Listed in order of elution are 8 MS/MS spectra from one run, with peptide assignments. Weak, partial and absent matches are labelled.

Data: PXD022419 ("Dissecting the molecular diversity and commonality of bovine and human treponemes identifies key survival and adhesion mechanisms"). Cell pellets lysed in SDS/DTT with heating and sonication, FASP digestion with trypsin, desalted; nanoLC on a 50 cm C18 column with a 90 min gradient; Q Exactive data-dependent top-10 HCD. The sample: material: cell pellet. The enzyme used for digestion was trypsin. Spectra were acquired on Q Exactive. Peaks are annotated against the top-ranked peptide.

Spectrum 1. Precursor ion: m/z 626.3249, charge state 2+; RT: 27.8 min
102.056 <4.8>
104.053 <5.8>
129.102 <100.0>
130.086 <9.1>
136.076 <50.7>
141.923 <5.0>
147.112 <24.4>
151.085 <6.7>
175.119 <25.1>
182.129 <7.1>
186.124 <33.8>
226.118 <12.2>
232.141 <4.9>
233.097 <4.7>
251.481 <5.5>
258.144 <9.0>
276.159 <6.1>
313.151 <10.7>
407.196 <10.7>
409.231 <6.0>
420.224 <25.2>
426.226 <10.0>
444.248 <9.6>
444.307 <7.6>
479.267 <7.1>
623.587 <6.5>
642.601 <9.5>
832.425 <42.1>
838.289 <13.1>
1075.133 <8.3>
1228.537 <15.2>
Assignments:
m/z 129.10: y1-18
m/z 136.08: immonium Y
m/z 832.43: y7
m/z 420.22: b4
m/z 147.11: y1
m/z 313.15: int(PQS)
m/z 407.20: y3
m/z 130.09: y1-17
m/z 258.14: y2-18
m/z 276.16: y2
m/z 104.05: immonium M
m/z 102.06: immonium E
Sequence: YGKAPQSIMEK
Reliability: 0.90
PTMs: none
Backbone bonds with an ion: 4 of 10

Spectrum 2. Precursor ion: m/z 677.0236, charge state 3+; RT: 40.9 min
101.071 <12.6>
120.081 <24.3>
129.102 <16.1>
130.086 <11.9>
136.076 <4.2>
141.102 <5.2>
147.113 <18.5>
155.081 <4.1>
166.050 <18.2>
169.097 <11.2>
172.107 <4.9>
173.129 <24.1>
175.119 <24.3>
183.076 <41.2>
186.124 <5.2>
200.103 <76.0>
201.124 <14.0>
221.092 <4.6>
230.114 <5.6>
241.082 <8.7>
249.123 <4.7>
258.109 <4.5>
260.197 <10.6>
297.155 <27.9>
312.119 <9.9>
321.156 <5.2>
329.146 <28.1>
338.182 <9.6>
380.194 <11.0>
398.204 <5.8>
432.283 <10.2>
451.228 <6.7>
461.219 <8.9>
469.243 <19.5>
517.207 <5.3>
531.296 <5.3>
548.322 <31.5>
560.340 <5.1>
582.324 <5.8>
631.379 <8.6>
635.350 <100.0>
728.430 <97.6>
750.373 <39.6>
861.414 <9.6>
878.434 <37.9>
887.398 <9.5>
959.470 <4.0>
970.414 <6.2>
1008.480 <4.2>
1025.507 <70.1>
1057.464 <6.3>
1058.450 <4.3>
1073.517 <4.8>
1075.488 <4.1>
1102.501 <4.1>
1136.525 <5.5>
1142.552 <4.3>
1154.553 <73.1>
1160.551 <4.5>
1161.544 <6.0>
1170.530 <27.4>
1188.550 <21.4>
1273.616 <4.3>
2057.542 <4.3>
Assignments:
m/z 728.43: y7
m/z 297.16: int(PAQ)
m/z 1170.53: b11-18
m/z 173.13: a2
m/z 1188.55: b11
m/z 469.24: int(PAQTA)
m/z 147.11: y1
m/z 129.10: y1-18
m/z 201.12: b2
m/z 101.07: immonium Q
m/z 130.09: y1-17
m/z 260.20: y2
m/z 432.28: y4
m/z 631.38: y6
m/z 1161.54: a11+i
m/z 582.32: int(PAQTAI)
m/z 398.20: int(PAQT)
m/z 560.34: y5
m/z 1160.55: a11
Sequence: ISGDERIDNTSLPAQTAIK
Reliability: 0.90
PTMs: none
Backbone bonds with an ion: 8 of 18
Probably mixed in: AQEFQDSPIYR (2+), giving y1 175.12, b2 200.10, b3 329.15, y2 338.18, y4 548.32, y5 635.35, y7 878.43, y8 1025.51, y9 1154.55

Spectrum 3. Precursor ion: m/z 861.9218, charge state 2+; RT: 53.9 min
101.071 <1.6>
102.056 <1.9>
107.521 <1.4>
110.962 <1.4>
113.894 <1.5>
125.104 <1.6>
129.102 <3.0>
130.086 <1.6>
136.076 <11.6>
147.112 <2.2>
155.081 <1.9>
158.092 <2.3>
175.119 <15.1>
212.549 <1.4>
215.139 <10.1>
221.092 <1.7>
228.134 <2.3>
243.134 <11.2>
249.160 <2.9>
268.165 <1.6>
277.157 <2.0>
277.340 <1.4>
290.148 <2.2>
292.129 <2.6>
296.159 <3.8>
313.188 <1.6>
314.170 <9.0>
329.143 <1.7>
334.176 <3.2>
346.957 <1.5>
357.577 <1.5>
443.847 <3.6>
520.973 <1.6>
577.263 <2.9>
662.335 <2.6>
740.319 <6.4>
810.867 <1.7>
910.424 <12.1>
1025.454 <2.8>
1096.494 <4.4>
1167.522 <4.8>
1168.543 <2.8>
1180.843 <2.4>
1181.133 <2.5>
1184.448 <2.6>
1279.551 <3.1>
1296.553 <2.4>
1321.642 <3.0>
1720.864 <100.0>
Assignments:
m/z 175.12: y1
m/z 910.42: y8
m/z 136.08: immonium Y
m/z 243.13: b2
m/z 215.14: a2
m/z 314.17: b3
m/z 740.32: y6
m/z 296.16: b3-18
m/z 334.18: int(GIY)
m/z 577.26: y5
m/z 158.09: y1-17
m/z 290.15: y2
m/z 102.06: a1
m/z 101.07: immonium Q
Sequence: ELAVQASNGIYSAEDR
Reliability: 0.90
PTMs: none
Backbone bonds with an ion: 7 of 15

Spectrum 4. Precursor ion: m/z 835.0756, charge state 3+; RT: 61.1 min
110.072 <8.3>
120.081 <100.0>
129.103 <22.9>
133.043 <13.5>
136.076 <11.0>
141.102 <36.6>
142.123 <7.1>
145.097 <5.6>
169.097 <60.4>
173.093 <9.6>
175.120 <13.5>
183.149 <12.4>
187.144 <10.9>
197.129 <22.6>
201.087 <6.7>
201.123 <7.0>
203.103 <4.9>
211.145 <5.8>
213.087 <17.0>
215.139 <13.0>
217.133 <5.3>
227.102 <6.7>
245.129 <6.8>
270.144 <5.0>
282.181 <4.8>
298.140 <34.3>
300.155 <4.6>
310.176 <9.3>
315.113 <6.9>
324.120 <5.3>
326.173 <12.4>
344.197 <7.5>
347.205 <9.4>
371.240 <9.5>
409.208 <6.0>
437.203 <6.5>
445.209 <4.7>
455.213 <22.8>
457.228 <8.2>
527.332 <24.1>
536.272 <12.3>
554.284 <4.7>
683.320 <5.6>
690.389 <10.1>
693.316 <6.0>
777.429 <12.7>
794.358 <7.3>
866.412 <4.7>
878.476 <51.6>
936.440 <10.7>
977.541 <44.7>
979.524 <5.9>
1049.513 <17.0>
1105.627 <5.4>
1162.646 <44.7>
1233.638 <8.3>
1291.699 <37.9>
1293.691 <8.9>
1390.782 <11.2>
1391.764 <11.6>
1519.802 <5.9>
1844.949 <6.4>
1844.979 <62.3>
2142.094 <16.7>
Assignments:
m/z 1049.51: y11
m/z 133.04: immonium C(cam)
m/z 175.12: y1
m/z 936.44: y10
m/z 173.09: b2
m/z 347.21: y3
m/z 110.07: immonium H
m/z 1233.64: y13
m/z 794.36: y8
m/z 315.11: b3-18
m/z 693.32: y7
m/z 145.10: a2
m/z 445.21: y4-17
Sequence: ATC(cam)STALDLEAHAIIAATSSGDTAR
Reliability: 0.90
PTMs: carbamidomethylation on C3
Backbone bonds with an ion: 8 of 24
Probably mixed in: LTFPAEPDLEVEGKVTSYPAIAR (3+), giving b2 215.14, y5 527.33, y6 690.39, y7 777.43, y8 878.48, y9 977.54, y12 1291.70, y17 1844.98

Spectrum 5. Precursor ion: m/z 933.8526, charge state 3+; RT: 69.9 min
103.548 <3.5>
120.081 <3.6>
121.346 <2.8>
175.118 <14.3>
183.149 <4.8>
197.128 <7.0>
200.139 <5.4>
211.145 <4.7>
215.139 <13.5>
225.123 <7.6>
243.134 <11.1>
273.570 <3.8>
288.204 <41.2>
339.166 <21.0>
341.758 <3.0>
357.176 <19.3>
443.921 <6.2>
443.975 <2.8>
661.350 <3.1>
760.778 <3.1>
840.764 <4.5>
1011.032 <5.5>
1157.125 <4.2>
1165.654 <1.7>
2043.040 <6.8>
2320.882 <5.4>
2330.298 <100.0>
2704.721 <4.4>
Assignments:
m/z 2330.30: y23
m/z 288.20: y2
m/z 339.17: b3-18
m/z 357.18: b3
m/z 175.12: y1
m/z 215.14: a2
m/z 243.13: b2
m/z 225.12: b2-18
m/z 1011.03: y20^2
m/z 183.15: int(IP-28)
m/z 211.15: int(IP)
m/z 1157.13: y23-17^2
m/z 1165.65: y23^2
Sequence: ELNIPIVALSQVGRPAEGSPPSLADIR
Reliability: 0.60
Other contenders: something unlisted (0.40)

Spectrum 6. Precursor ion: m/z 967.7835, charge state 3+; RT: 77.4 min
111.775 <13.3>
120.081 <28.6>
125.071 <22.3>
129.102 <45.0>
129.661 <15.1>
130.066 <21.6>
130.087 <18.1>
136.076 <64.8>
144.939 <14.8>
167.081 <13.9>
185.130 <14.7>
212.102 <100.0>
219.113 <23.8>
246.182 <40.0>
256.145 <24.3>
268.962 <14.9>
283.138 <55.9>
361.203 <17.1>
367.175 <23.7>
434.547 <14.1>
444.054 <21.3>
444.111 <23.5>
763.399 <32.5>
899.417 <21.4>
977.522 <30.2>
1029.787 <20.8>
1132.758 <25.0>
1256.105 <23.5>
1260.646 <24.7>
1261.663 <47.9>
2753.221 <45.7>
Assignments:
m/z 136.08: immonium Y
m/z 283.14: int(PNA)
m/z 129.10: y1-18
m/z 246.18: y2
m/z 763.40: y7
m/z 977.52: y9
m/z 120.08: immonium F
m/z 1260.65: y11
m/z 219.11: b2
m/z 130.09: y1-17
m/z 361.20: y3
Sequence: FAAM(ox)EGLYEDSEPNAPWTIMASIDVK
Reliability: 0.60
Other contenders: something unlisted (0.40)

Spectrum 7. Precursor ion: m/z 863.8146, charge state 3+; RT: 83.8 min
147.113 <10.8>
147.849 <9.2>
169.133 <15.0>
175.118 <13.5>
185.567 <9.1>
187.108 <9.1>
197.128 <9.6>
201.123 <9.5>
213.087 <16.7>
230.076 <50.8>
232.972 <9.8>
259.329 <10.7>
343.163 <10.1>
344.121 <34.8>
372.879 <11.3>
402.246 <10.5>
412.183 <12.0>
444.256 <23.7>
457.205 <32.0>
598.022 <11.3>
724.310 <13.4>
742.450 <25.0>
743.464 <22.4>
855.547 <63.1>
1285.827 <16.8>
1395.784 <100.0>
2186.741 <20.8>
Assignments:
m/z 1395.78: y12
m/z 855.55: y7
m/z 230.08: b2
m/z 344.12: b3
m/z 457.21: b4
m/z 742.45: y6
m/z 213.09: int(PD)
m/z 169.13: int(PV-28)
m/z 175.12: y1
m/z 402.25: y3
m/z 343.16: int(DNI)
m/z 197.13: int(PV)
m/z 201.12: int(IS)
m/z 187.11: int(SV)
Sequence: NDNIIISVEPVPDSQLINILNLR
Reliability: 0.90
PTMs: none
Backbone bonds with an ion: 8 of 22

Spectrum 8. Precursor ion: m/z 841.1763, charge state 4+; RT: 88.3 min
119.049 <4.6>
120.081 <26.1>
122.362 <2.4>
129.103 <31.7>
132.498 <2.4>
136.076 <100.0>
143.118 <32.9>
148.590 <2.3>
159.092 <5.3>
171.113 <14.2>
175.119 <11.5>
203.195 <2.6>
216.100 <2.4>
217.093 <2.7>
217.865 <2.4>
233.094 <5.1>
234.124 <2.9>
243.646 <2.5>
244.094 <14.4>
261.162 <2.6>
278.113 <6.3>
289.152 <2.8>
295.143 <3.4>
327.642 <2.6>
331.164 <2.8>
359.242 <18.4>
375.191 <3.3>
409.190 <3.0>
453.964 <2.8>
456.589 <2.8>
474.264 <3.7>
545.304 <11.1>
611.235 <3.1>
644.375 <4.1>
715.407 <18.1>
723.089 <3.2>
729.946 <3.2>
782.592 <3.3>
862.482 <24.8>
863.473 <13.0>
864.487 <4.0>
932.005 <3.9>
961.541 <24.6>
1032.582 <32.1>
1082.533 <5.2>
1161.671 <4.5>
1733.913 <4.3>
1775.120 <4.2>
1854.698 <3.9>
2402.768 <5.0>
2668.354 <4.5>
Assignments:
m/z 136.08: immonium Y
m/z 143.12: a2
m/z 1032.58: y10
m/z 120.08: immonium F
m/z 862.48: y8
m/z 961.54: y9
m/z 359.24: y3
m/z 715.41: y7
m/z 244.09: int(NE)
m/z 171.11: b2
m/z 175.12: y1
m/z 545.30: y5
m/z 278.11: int(YN)
m/z 159.09: immonium W
m/z 1733.91: y16
m/z 644.38: y6
m/z 474.26: y4
m/z 295.14: int(FF)
m/z 409.19: int(NFF)
m/z 261.16: int(FL)
m/z 216.10: int(NE-28)
Sequence: GLYNENFFLTWDKTDDELKAVFAVADAIR
Reliability: 0.90
PTMs: none
Backbone bonds with an ion: 11 of 28